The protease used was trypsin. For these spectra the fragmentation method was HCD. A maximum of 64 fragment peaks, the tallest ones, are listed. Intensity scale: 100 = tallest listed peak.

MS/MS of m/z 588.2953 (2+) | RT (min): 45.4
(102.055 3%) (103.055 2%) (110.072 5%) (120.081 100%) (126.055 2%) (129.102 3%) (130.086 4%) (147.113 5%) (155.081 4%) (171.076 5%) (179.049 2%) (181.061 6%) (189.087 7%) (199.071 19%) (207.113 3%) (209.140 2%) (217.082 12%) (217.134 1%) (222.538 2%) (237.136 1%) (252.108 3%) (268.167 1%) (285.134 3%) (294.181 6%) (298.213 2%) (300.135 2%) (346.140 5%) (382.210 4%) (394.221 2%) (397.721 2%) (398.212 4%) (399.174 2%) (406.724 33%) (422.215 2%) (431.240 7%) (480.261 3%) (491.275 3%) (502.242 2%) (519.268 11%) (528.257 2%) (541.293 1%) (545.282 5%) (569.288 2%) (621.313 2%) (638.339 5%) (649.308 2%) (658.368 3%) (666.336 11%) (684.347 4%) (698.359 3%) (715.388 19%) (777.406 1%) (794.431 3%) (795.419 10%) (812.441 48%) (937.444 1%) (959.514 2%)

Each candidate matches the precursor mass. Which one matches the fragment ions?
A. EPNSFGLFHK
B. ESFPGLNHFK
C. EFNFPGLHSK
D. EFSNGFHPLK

B. b and y ions matched in the spectrum: 2 for A, 11 for B, 1 for C and 3 for D.

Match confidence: confident
Ion assignments: 147.113 = y1 | 294.181 = y2 | 431.240 = y3 | 545.282 = y4 | 658.368 = y5 | 715.388 = y6 | 812.441 = y7 | 406.724 = y7^2+ | 959.514 = y8 | 480.261 = y8^2+ | 217.082 = b2 | 129.102 = y1-H2O | 130.086 = y1-NH3 | 528.257 = y4-NH3 | 698.359 = y6-NH3 | 795.419 = y7-NH3 | 398.212 = y7-NH3^2+ | 199.071 = b2-H2O | 346.140 = b3-H2O | 102.055 = a1 | 189.087 = a2 | 155.081 = internal PG | 252.108 = internal NH | 268.167 = internal PGL | 285.134 = internal HF | 382.210 = internal PGLN | 422.215 = internal GLNH | 519.268 = internal PGLNH | 666.336 = internal PGLNHF | 110.072 = H immonium | 120.081 = F immonium